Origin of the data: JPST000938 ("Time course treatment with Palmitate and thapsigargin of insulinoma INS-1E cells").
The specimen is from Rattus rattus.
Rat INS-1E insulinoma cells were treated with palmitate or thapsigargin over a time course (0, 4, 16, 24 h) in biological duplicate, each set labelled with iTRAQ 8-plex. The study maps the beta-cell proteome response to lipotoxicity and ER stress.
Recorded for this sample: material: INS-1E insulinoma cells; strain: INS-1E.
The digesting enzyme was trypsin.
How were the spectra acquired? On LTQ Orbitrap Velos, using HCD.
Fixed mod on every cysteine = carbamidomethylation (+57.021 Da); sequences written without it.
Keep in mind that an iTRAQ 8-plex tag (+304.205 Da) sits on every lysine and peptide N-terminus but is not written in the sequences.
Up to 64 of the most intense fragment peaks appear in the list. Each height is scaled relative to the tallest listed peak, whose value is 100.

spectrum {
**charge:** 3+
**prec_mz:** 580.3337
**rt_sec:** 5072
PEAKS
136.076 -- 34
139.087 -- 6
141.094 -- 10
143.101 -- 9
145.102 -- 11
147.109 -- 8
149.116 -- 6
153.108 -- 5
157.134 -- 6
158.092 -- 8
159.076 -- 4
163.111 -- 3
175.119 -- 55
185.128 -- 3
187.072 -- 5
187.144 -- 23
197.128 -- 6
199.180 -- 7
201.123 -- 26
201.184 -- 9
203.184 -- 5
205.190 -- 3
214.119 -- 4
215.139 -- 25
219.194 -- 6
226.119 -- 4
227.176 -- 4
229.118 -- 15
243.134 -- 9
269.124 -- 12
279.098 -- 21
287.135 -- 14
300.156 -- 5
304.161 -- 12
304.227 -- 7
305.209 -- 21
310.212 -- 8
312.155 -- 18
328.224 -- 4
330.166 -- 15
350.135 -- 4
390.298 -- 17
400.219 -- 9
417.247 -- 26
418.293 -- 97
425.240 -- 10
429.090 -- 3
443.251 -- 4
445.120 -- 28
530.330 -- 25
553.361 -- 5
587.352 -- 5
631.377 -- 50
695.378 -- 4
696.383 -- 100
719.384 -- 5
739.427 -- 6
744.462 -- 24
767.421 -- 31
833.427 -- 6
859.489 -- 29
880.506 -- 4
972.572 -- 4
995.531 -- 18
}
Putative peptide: IYDALDITLIER
Confidence: high, 99%
PTMs: only the fixed ones; Formula: C72[13C]7H131N18[15N]O24; Calculated monoisotopic mass: 1737.9820 Da; Matched intensity: 82%; Bond coverage: 10 of 11; Source protein: Arginine--tRNA ligase, cytoplasmic (Rars1, P40329)
Peak assignments: 136.076 imm(Y), 157.134 internal-AL-28, 158.092 y1-17, 159.076 internal-DA-28, 175.119 y1, 185.128 internal-AL, 187.072 internal-DA, 187.144 internal-IT-28, 197.128 internal-IT-18, 199.180 internal-LI-28, 201.123 internal-LD-28, 215.139 internal-IT, 227.176 internal-LI, 229.118 internal-LD, 243.134 internal-IE, 279.098 internal-YD, 287.135 y2-17, 300.156 internal-DAL, 304.161 y2, 305.209 cleaved tag, 310.212 internal-ITL-18, 312.155 internal-DIT-18, 328.224 internal-ITL, 330.166 internal-DIT, 350.135 internal-YDA, 390.298 a1, 400.219 y3-17, 417.247 y3, 418.293 b1, 443.251 internal-LDIT, 530.330 y4, 553.361 a2, 631.377 y5, 696.383 b3, 739.427 a4, 744.462 y6, 767.421 b4, 859.489 y7, 880.506 b5, 972.572 y8, 995.531 b6